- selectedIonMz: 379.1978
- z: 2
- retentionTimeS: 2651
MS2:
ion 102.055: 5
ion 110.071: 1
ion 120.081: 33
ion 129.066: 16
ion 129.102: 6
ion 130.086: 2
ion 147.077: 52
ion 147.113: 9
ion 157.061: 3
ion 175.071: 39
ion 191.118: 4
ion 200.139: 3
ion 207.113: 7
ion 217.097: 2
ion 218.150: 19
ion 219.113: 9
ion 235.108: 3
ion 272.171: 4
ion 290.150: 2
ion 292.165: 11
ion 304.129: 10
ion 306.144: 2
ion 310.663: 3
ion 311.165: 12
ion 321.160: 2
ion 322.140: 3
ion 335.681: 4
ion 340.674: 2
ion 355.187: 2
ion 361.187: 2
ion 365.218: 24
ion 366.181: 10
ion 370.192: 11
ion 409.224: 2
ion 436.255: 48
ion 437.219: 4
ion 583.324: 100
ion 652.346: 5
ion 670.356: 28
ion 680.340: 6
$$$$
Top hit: SSFAFAK
Certainty: secure, 99%
Not ruled out: n/a
Precursor mass error: +0.5 ppm
Observed mass: 756.381 Da
Labelled peaks:
120.081 imm F
129.102 y1-H2O
130.086 y1-NH3
147.077 a2
147.113 y1
157.061 b2-H2O
175.071 b2
191.118 int(FA-CO)
200.139 y2-H2O
207.113 int(SF-CO)
217.097 int(SF-H2O)
218.150 y2
219.113 int(FA)
235.108 int(SF)
290.150 int(AFA)
292.165 y5^2
304.129 b3-H2O
306.144 int(SFA)
322.140 b3
335.681 y6^2
365.218 y3
366.181 int(FAF)
370.192 precursor-H2O^2
436.255 y4
437.219 int(FAFA)
583.324 y5
652.346 y6-H2O
670.356 y6

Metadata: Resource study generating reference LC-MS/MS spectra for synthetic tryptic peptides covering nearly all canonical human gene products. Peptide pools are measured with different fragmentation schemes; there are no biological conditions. The sample: run type: standard. Fragment ions were generated by HCD. Material: synthetic peptides.